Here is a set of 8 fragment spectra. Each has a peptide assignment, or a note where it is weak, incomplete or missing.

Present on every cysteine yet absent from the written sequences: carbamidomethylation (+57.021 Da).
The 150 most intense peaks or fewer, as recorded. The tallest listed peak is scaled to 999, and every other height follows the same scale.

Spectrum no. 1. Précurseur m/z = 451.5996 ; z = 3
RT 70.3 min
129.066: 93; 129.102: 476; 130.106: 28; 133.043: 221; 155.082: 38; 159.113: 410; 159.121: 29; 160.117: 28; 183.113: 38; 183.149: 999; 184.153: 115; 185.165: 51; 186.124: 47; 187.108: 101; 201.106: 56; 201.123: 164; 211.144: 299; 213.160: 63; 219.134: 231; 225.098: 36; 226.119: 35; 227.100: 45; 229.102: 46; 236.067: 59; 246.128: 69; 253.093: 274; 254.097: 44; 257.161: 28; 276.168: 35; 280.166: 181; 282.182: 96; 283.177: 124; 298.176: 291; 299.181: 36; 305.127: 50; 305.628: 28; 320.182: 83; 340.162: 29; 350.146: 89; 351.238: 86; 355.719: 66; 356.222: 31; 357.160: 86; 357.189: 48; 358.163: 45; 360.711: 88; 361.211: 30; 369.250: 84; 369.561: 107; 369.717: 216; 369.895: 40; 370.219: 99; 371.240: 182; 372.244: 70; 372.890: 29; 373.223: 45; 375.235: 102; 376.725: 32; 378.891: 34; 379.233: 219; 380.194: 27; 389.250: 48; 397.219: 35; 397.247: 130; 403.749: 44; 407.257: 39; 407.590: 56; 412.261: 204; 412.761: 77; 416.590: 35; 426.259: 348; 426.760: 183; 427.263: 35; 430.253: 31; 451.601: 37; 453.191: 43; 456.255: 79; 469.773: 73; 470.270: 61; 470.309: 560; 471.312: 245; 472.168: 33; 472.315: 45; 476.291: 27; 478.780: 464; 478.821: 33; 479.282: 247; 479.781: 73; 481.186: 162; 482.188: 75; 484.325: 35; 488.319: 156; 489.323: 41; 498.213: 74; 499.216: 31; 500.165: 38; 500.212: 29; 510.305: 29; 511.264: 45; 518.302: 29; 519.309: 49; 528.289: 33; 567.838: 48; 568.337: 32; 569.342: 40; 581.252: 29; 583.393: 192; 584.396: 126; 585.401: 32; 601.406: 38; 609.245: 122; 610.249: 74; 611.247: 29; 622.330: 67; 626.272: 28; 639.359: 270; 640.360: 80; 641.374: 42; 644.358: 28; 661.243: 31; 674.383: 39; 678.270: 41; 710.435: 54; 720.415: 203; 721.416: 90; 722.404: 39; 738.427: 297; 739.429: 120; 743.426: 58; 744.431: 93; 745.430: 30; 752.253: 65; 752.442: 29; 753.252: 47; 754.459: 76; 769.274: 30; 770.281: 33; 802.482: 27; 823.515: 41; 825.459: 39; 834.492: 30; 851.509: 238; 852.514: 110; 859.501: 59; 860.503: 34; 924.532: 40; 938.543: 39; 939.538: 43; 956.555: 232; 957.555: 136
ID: PLSVPGKNNKVLS [99%]
Matched intensity: 35% | Bond coverage: 8 of 12 | Taxon: Trichoplusia ni
Peak assignments: 219.134: y(2) | 674.383: y(6) | 802.482: y(7) | 859.501: y(8) | 430.253: y(8)++ | 956.555: y(9) | 478.780: y(9)++ | 211.144: b(2) | 298.176: b(3) | 397.247: b(4) | 518.302: b(10)++ | 567.838: b(11)++ | 201.123: y(2)-H2O | 938.543: y(9)-H2O | 469.773: y(9)-H2O++ | 519.309: y(10)-H2O++ | 280.166: b(3)-H2O | 379.233: b(4)-H2O | 476.291: b(5)-H2O | 183.149: a(2) | 369.250: a(4) | 451.601: prec+++ | 283.177: internal PGK | 357.189: internal KNN | 397.219: internal PGKN | 456.255: internal NNKV | 511.264: internal PGKNN | 639.359: internal PGKNNK | 184.153: a(2) isotope | 299.181: b(3) isotope | 470.270: y(9)-H2O++ isotope | 479.282: y(9)++ isotope | 479.781: y(9)++ 2nd isotope | 568.337: b(11)++ isotope | 640.360: internal PGKNNK isotope | 860.503: y(8) isotope | 939.538: y(9)-H2O isotope | 957.555: y(9) isotope

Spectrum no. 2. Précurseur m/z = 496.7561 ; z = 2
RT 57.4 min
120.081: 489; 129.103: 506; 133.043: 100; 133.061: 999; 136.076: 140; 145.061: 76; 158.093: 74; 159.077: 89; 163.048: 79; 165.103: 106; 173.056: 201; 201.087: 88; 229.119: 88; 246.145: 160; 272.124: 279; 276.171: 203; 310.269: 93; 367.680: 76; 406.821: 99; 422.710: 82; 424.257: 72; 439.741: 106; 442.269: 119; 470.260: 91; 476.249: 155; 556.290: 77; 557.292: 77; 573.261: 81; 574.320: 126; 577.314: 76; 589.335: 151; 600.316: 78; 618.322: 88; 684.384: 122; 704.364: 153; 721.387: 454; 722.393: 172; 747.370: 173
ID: DGVFKAELN [99%]
Matched intensity: 64% | Bond coverage: 6 of 8
Peak assignments: 133.061: y(1) | 246.145: y(2) | 574.320: y(5) | 721.387: y(6) | 173.056: b(2) | 272.124: b(3) | 618.322: b(6) | 747.370: b(7) | 229.119: y(2)-NH3 | 704.364: y(6)-NH3 | 600.316: b(6)-H2O | 145.061: a(2) | 201.087: internal AE | 276.171: internal FK | 442.269: internal KAEL | 476.249: internal FKAE | 120.081: F immonium | 722.393: y(6) isotope

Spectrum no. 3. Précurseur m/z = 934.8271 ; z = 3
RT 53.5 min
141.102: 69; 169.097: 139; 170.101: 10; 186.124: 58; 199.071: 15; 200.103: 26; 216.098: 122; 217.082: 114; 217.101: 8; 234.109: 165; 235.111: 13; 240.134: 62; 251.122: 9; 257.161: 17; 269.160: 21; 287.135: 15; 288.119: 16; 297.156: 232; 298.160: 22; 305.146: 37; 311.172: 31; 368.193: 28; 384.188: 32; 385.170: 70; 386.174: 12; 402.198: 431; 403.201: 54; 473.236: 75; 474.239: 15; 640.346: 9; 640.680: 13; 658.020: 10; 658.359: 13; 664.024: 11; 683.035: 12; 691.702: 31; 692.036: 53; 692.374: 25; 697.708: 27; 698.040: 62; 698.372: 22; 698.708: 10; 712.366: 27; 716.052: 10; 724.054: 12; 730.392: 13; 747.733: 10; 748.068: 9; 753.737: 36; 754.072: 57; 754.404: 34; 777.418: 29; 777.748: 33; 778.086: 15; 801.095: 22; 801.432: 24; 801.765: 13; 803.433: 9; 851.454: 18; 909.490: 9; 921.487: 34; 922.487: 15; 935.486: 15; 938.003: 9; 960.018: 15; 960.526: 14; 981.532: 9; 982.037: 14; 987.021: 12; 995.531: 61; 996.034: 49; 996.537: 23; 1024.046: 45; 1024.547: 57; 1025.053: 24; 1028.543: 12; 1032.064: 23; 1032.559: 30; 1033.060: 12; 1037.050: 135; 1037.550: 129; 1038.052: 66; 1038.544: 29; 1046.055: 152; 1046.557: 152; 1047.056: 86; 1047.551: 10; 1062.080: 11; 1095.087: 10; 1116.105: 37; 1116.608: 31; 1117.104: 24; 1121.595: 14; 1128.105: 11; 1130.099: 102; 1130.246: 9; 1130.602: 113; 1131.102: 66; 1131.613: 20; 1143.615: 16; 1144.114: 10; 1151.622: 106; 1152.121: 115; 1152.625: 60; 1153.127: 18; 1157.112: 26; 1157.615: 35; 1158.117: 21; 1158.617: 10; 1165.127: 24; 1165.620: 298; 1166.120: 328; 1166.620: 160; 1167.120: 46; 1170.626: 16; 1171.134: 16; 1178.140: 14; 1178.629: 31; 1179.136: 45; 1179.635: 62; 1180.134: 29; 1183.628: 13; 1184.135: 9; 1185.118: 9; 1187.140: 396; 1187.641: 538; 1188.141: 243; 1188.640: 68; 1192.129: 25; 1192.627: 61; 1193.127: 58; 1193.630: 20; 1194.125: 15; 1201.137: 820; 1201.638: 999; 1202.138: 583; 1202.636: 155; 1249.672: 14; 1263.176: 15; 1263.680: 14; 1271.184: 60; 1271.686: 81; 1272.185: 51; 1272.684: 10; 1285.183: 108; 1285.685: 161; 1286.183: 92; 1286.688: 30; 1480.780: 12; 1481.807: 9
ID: FMGTLKKDRIREEAAATATPAAAPAQS [90%]
Matched intensity: 69% | Bond coverage: 10 of 26 | Taxon: Trichoplusia ni
Peak assignments: 234.109: y(2) | 305.146: y(3) | 402.198: y(4) | 473.236: y(5) | 712.366: y(8) | 921.487: b(8) | 909.490: b(16)++ | 960.018: b(17)++ | 995.531: b(18)++ | 1046.055: b(19)++ | 1130.099: b(21)++ | 1165.620: b(22)++ | 1201.137: b(23)++ | 1249.672: b(24)++ | 1285.183: b(25)++ | 216.098: y(2)-H2O | 217.082: y(2)-NH3 | 287.135: y(3)-H2O | 288.119: y(3)-NH3 | 384.188: y(4)-H2O | 385.170: y(4)-NH3 | 987.021: b(18)-NH3++ | 1037.050: b(19)-H2O++ | 1121.595: b(21)-NH3++ | 1157.112: b(22)-NH3++ | 1192.129: b(23)-H2O++ | 1192.627: b(23)-NH3++ | 251.122: a(2) | 141.102: internal PA-CO | 169.097: internal PA | 200.103: internal AQ | 240.134: internal PAA | 297.156: internal PAQ | 311.172: internal PAAA | 368.193: internal APAQ | 403.201: internal MGTL | 170.101: internal PA isotope | 217.101: y(2)-H2O isotope | 235.111: y(2) isotope | 298.160: internal PAQ isotope | 386.174: y(4)-NH3 isotope | 474.239: y(5) isotope | 922.487: b(8) isotope | 960.526: b(17)++ isotope | 996.034: b(18)++ isotope | 996.537: b(18)++ 2nd isotope | 1037.550: b(19)-H2O++ isotope | 1038.052: b(19)-H2O++ 2nd isotope | 1046.557: b(19)++ isotope | 1047.056: b(19)++ 2nd isotope | 1047.551: b(19)++ 3rd isotope | 1130.602: b(21)++ isotope | 1131.102: b(21)++ 2nd isotope | 1131.613: b(21)++ 3rd isotope | 1157.615: b(22)-NH3++ isotope | 1158.117: b(22)-NH3++ 2nd isotope | 1158.617: b(22)-NH3++ 3rd isotope | 1166.120: b(22)++ isotope | 1166.620: b(22)++ 2nd isotope | 1167.120: b(22)++ 3rd isotope | 1193.127: b(23)-NH3++ isotope | 1193.630: b(23)-NH3++ 2nd isotope | 1194.125: b(23)-NH3++ 3rd isotope | 1201.638: b(23)++ isotope | 1202.138: b(23)++ 2nd isotope | 1202.636: b(23)++ 3rd isotope | 1285.685: b(25)++ isotope | 1286.183: b(25)++ 2nd isotope | 1286.688: b(25)++ 3rd isotope

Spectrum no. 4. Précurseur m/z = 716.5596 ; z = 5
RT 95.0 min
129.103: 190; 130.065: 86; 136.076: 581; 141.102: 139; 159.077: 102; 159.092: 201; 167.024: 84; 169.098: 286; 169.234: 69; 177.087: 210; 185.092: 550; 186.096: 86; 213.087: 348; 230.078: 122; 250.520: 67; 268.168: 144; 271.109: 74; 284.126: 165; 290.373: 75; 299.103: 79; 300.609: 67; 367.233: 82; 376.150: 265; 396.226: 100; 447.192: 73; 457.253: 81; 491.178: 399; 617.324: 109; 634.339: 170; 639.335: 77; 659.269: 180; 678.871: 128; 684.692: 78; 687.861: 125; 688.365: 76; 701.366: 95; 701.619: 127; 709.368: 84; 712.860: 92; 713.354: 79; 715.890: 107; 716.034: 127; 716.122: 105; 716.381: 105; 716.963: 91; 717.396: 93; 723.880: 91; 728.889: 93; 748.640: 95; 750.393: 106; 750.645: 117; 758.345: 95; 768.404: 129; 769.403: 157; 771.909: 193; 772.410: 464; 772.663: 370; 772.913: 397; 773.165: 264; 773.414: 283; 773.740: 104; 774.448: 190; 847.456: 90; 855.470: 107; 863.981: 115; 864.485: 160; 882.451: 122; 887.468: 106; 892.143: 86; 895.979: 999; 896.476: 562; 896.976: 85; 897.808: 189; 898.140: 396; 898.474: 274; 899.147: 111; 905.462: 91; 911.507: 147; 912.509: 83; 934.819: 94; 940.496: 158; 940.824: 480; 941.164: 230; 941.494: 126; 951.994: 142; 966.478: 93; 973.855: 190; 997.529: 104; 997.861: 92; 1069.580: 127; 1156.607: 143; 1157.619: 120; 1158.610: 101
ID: DPYDPAVQ(deam)GAVLREHTDAVWSLSSAHGRLLSASA via the M+1 peak [50%]; DPYDPAVQGAVLREHTDAVWSLSSAHGRLLSASA via the M+2 peak [40%]
The 1 Da shift has two readings: isotope or deamidation.
Taxon: Trichoplusia ni
Peak assignments for the first candidate: 177.087: y(2) | 774.448: y(8) | 911.507: y(9) | 1069.580: y(11) | 1156.607: y(12) | 678.871: y(14)++ | 771.909: y(15)++ | 897.808: y(26)+++ | 940.824: y(27)+++ | 973.855: y(28)+++ | 997.529: y(29)+++ | 213.087: b(2) | 376.150: b(3) | 491.178: b(4) | 659.269: b(6) | 758.345: b(7) | 159.077: y(2)-H2O | 905.462: y(18)-H2O++ | 185.092: a(2) | 141.102: internal PA-CO | 169.098: internal PA | 268.168: internal PAV | 284.126: internal DPA | 447.192: internal YDPA | 136.076: Y immonium | 159.092: W immonium | 186.096: a(2) isotope | 772.410: y(15)++ isotope | 772.913: y(15)++ 2nd isotope | 773.414: y(15)++ 3rd isotope | 898.140: y(26)+++ isotope | 898.474: y(26)+++ 2nd isotope | 912.509: y(9) isotope | 941.164: y(27)+++ isotope | 941.494: y(27)+++ 2nd isotope | 997.861: y(29)+++ isotope | 1157.619: y(12) isotope

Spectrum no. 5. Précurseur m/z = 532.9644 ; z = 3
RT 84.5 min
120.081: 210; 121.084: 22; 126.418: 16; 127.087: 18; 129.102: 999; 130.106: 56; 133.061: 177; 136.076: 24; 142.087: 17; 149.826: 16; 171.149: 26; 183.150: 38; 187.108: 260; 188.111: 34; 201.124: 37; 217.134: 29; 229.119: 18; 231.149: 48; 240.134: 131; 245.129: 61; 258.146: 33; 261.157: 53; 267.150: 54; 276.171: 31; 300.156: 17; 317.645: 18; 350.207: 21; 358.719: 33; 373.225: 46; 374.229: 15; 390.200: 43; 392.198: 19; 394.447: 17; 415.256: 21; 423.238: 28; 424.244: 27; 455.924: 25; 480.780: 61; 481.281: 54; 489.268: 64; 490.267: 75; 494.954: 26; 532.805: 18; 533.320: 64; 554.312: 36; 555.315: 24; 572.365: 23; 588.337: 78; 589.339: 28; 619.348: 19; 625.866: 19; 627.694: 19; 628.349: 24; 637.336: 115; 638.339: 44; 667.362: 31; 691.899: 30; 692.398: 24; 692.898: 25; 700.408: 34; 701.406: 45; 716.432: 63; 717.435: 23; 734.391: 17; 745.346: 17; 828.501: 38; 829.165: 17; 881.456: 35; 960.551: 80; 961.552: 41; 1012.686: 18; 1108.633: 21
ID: DVKFFPFKVVEKN [99%]
Matched intensity: 55% | Bond coverage: 10 of 12
Peak assignments: 133.061: y(1) | 261.157: y(2) | 390.200: y(3) | 489.268: y(4) | 588.337: y(5) | 716.432: y(6) | 358.719: y(6)++ | 960.551: y(8) | 480.780: y(8)++ | 554.312: y(9)++ | 691.899: y(11)++ | 490.267: b(4) | 637.336: b(5) | 734.391: b(6) | 881.456: b(7) | 1108.633: b(9) | 350.207: y(6)-NH3++ | 187.108: a(2) | 201.124: internal VE-CO | 217.134: internal FP-CO | 229.119: internal VE | 240.134: internal EK-H2O | 245.129: internal FP | 258.146: internal EK | 276.171: internal KF | 373.225: internal PFK | 392.198: internal FFP | 423.238: internal KFF | 700.408: internal PFKVVE | 120.081: F immonium | 121.084: F immonium isotope | 188.111: a(2) isotope | 374.229: internal PFK isotope | 481.281: y(8)++ isotope | 589.339: y(5) isotope | 638.339: b(5) isotope | 692.398: y(11)++ isotope | 692.898: y(11)++ 2nd isotope | 717.435: y(6) isotope | 961.552: y(8) isotope

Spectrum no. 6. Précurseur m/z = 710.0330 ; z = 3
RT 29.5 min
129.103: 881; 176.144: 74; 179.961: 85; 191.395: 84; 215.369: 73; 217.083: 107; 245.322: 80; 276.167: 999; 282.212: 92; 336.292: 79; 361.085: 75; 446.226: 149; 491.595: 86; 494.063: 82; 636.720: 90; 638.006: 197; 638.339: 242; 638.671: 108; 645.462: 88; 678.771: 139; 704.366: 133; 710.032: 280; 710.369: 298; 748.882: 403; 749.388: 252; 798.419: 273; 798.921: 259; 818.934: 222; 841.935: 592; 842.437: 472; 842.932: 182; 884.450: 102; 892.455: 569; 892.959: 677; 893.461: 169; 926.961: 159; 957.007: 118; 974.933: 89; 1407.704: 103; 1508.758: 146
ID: SEKTSVNATAGGARAAPAPDTR [90%]
Matched intensity: 67% | Bond coverage: 6 of 21 | Taxon: Trichoplusia ni
Peak assignments: 276.167: y(2) | 798.419: y(8) | 748.882: y(16)++ | 841.935: y(18)++ | 892.455: y(19)++ | 638.006: y(20)+++ | 217.083: b(2) | 446.226: b(4) | 926.961: b(20)++ | 704.366: prec-NH3+++ | 710.032: prec+++ | 638.339: y(20)+++ isotope | 638.671: y(20)+++ 2nd isotope | 710.369: prec+++ isotope | 749.388: y(16)++ isotope | 842.437: y(18)++ isotope | 842.932: y(18)++ 2nd isotope | 892.959: y(19)++ isotope | 893.461: y(19)++ 2nd isotope

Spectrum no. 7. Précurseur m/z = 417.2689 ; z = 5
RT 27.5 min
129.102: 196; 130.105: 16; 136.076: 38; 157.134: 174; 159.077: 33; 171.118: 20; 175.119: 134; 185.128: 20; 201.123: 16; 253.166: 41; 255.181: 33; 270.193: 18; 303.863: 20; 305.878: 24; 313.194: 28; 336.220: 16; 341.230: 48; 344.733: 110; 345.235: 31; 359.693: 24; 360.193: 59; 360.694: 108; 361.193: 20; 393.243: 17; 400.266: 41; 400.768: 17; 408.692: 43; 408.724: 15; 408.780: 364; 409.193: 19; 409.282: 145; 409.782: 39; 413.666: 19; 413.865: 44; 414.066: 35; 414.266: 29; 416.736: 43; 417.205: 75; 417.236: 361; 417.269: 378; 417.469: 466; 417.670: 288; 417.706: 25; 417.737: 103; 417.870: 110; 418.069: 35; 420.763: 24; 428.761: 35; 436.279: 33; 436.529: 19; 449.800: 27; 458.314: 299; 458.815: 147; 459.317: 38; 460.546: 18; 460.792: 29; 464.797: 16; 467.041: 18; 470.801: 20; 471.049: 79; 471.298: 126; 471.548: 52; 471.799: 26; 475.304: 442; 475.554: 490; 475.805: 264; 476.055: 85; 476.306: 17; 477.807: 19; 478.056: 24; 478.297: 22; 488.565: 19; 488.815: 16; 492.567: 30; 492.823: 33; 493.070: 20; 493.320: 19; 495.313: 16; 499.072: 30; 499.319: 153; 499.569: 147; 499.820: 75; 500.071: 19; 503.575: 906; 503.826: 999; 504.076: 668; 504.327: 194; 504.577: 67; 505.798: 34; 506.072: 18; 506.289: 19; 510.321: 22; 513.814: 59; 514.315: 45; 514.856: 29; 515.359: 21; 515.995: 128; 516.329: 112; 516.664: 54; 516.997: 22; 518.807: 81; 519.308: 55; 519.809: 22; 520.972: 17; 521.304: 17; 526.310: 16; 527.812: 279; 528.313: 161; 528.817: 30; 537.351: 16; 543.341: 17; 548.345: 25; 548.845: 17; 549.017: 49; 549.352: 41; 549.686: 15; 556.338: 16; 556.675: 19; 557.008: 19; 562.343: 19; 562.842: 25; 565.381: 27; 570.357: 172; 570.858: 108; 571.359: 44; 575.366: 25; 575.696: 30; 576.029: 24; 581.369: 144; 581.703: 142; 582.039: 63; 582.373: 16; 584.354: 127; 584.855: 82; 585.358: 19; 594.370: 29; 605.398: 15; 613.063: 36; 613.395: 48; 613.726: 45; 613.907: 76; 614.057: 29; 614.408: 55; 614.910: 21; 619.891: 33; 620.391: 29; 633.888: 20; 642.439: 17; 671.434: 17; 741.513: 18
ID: AIRPVYRPTIVKKRTKR [99%]
Matched intensity: 41% | Bond coverage: 11 of 16 | Taxon: Trichoplusia ni
Peak assignments: 175.119: y(1) | 344.733: y(5)++ | 408.780: y(6)++ | 458.314: y(7)++ | 305.878: y(7)+++ | 514.856: y(8)++ | 565.381: y(9)++ | 613.907: y(10)++ | 515.995: y(12)+++ | 549.017: y(13)+++ | 581.369: y(14)+++ | 185.128: b(2) | 341.230: b(3) | 171.118: b(3)++ | 537.351: b(5) | 428.761: b(7)++ | 527.812: b(9)++ | 584.354: b(10)++ | 633.888: b(11)++ | 543.341: y(4)-NH3 | 671.434: y(5)-NH3 | 336.220: y(5)-NH3++ | 400.266: y(6)-NH3++ | 449.800: y(7)-NH3++ | 605.398: y(10)-NH3++ | 518.807: b(9)-H2O++ | 157.134: a(2) | 413.666: prec-H2O^5 | 413.865: prec-NH3^5 | 417.269: prec^5 | 360.193: internal PVY | 136.076: Y immonium | 345.235: y(5)++ isotope | 361.193: internal PVY isotope | 400.768: y(6)-NH3++ isotope | 409.282: y(6)++ isotope | 409.782: y(6)++ 2nd isotope | 414.066: prec-NH3^5 isotope | 414.266: prec-NH3^5 2nd isotope | 417.469: prec^5 isotope | 417.670: prec^5 2nd isotope | 417.870: prec^5 3rd isotope | 458.815: y(7)++ isotope | 459.317: y(7)++ 2nd isotope | 515.359: y(8)++ isotope | 516.329: y(12)+++ isotope | 516.664: y(12)+++ 2nd isotope | 516.997: y(12)+++ 3rd isotope | 519.308: b(9)-H2O++ isotope | 519.809: b(9)-H2O++ 2nd isotope | 528.313: b(9)++ isotope | 528.817: b(9)++ 2nd isotope | 549.352: y(13)+++ isotope | 549.686: y(13)+++ 2nd isotope | 581.703: y(14)+++ isotope | 582.039: y(14)+++ 2nd isotope | 582.373: y(14)+++ 3rd isotope | 584.855: b(10)++ isotope | 585.358: b(10)++ 2nd isotope | 614.408: y(10)++ isotope | 614.910: y(10)++ 2nd isotope

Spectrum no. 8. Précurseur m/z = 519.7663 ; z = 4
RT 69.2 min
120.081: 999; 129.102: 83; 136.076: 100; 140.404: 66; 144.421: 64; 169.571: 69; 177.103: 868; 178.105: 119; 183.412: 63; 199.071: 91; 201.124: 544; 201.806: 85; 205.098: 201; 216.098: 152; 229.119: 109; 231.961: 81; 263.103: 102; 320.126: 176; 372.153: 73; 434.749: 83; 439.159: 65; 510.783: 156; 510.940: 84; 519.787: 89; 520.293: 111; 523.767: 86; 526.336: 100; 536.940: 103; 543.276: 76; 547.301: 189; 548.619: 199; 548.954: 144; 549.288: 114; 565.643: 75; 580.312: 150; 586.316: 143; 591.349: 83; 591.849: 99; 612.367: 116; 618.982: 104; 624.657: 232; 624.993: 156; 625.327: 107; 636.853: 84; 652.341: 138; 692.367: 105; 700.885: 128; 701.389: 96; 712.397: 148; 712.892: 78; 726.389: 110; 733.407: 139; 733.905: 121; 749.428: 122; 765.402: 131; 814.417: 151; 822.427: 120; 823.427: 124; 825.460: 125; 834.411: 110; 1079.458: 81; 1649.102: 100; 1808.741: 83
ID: GFDINEQLLSSGARRPRC [90%]
Matched intensity: 60% | Bond coverage: 8 of 17
Peak assignments: 523.767: y(9)++ | 580.312: y(10)++ | 636.853: y(11)++ | 700.885: y(12)++ | 765.402: y(13)++ | 822.427: y(14)++ | 548.619: y(14)+++ | 586.316: y(15)+++ | 624.657: y(16)+++ | 205.098: b(2) | 320.126: b(3) | 692.367: y(12)-NH3++ | 814.417: b(15)-NH3++ | 177.103: a(2) | 201.124: internal LS | 216.098: internal SGA | 229.119: internal DI | 263.103: internal FD | 372.153: internal NEQ | 120.081: F immonium | 178.105: a(2) isotope | 548.954: y(14)+++ isotope | 549.288: y(14)+++ 2nd isotope | 624.993: y(16)+++ isotope | 625.327: y(16)+++ 2nd isotope | 701.389: y(12)++ isotope

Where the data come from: Derived from Trichoplusia ni. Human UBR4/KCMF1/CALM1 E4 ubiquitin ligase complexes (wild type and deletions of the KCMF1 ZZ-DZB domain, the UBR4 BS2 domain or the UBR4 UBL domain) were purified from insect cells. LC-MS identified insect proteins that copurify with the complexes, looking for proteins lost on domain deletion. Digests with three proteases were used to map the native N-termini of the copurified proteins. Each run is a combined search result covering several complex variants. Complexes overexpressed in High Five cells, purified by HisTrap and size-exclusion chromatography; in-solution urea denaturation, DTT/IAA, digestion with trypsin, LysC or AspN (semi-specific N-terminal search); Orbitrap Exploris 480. The sample: strain: High Five cells; material: purified recombinant human UBR4/KCMF1/CALM1 complex with copurified insect proteins; extract: HisTrap affinity and size-exclusion purification. Proteins were subjected to digestion with Asp-N. For these measurements the instrument was Orbitrap Exploris 480 and fragmentation was done by HCD.